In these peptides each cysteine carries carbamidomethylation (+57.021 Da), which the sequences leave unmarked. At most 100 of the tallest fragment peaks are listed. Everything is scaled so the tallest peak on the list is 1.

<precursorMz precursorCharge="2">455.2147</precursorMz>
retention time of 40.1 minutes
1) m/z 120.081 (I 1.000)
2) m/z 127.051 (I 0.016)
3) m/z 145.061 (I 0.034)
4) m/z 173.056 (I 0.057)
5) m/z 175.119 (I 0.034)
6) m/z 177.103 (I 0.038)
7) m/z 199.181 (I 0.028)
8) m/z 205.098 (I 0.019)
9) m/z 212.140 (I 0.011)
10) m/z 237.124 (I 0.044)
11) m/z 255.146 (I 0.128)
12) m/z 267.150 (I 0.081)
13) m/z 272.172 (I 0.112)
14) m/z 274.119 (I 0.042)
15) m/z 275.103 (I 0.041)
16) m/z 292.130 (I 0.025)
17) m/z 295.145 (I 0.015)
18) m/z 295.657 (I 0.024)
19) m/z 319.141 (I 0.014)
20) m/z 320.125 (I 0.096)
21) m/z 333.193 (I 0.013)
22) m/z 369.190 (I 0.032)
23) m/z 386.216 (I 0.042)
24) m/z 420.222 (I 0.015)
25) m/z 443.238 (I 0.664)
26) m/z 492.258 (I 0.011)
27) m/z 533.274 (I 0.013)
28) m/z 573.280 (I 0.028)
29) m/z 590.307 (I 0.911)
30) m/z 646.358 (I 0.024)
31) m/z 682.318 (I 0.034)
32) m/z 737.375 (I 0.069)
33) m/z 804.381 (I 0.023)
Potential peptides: {"DGFFGNPR": 0.99}
Calculated mass: 908.4141 Da
Explained intensity: 92%
Backbone bonds with an ion: 6 of 7
Precursor neutral mass: 908.415 Da
Peak annotations: 120.081 [immonium F] | 590.307 [y5] | 443.238 [y4] | 255.146 [y2-NH3] | 272.172 [y2] | 320.125 [b3] | 267.150 [internal FF-CO] | 737.375 [y6] | 173.056 [b2] | 386.216 [y3] | 177.103 [internal GF-CO] | 145.061 [a2] | 175.119 [y1] | 369.190 [y6++] | 573.280 [y5-NH3] | 292.130 [a3] | 295.657 [y5++] | 205.098 [internal GF] | 295.145 [internal FF] | 319.141 [internal FGN]

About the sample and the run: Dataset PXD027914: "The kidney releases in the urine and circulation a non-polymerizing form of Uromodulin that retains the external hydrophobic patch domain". Species sampled: Homo sapiens. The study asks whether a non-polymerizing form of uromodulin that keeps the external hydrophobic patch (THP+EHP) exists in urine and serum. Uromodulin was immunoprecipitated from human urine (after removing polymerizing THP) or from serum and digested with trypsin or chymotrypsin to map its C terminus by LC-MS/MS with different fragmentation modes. Sample conditions: method: Orbitrap Fusion Lumos, trypsin digest, EThcD. The protein sample was treated with trypsin for digestion. The data were collected using HCD fragmentation.